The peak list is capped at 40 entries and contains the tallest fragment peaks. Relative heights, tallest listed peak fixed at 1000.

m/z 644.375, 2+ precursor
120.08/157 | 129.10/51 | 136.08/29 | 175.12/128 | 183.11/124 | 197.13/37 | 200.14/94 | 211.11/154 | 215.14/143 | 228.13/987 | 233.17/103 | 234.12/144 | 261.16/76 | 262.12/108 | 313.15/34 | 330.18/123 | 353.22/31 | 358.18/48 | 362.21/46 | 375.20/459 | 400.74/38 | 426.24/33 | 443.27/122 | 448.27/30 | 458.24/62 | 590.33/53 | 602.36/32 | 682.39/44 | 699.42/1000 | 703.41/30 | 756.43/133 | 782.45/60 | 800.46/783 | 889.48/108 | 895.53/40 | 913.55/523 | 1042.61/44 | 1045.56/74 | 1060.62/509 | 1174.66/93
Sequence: INFLTPNTIVR
Probability correct: 99%
Mods: none; Formula: C59H98N16O16; Matched intensity: 86%; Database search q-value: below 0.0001; Taxon: Bacillus subtilis
Assigned peaks:
120.08 → imm(F)
175.12 → y1
197.13 → int LT-H2O
200.14 → a2
211.11 → b2-NH3
215.14 → int LT
228.13 → b2
233.17 → int FL-CO
234.12 → int NF-CO
261.16 → int FL
262.12 → int NF
313.15 → int TPN
358.18 → b3-NH3
362.21 → int FLT
375.20 → b3
400.74 → y7++
426.24 → int LTPN
448.27 → y8-H2O++
602.36 → y5
682.39 → y6-NH3
699.42 → y6
782.45 → y7-H2O
800.46 → y7
895.53 → y8-H2O
913.55 → y8
1042.61 → y9-H2O
1060.62 → y9
1174.66 → y10

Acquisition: The biological material was derived from Bacillus subtilis subsp. subtilis str. 168. The study maps protein–protein interactions in Bacillus subtilis by combining in-cell crosslinking MS, co-fractionation MS and AlphaFold-Multimer structure prediction. In this co-fractionation dataset, lysates of cells crosslinked in vivo with DSSO and of untreated cells (three replicates each) were separated by size exclusion chromatography and fractions analysed by label-free LC-MS/MS to compare co-elution profiles. The sample: strain: 168. Protease for the digest: trypsin. Tandem mass spectra were obtained on Q Exactive.